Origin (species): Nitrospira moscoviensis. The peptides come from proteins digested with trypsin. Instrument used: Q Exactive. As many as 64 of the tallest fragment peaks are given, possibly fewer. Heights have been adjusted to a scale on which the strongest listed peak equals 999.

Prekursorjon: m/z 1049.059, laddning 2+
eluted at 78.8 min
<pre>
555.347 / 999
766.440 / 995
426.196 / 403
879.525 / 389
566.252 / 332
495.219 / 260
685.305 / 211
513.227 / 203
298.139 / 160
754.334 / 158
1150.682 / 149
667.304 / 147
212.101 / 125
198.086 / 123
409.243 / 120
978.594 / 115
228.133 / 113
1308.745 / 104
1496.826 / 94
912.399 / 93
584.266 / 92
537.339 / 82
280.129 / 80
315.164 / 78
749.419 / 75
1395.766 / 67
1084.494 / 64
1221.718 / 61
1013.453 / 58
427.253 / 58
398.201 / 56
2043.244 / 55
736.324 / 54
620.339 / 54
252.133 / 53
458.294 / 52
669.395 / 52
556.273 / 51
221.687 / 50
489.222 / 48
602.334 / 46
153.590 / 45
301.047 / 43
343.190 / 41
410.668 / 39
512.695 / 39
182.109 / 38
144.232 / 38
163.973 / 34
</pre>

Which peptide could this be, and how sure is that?
1) QSVQSATSSATAVIPNPPTIK | 99%

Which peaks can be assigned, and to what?
y5+ (555.347), y7+ (766.440), b4-NH3+ (426.196), y8+ (879.525), b7-NH3+ (685.305), b5-NH3+ (513.227), b3-NH3+ (298.139), y11+ (1150.682), internal-PN (212.101), b2-H2O+ (198.086), internal-PPTI (409.243), y9+ (978.594), internal-VQ (228.133), y13+ (1308.745), y15+ (1496.826), b6-NH3+ (584.266), y5-H2O+ (537.339), b3+ (315.164), y7-NH3+ (749.419), y14+ (1395.766), y12+ (1221.718), internal-PNPPTI (620.339), y4+ (458.294), y6+ (669.395)

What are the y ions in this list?
y4, y5, y6, y7, y8, y9, y11, y12, y13, y14 and y15.

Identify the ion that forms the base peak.
The peak at m/z 555.347 comes from y5+, that is, the last 5 residues (PPTIK), charge 1+.

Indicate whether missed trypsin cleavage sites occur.
Missed cleavages: none.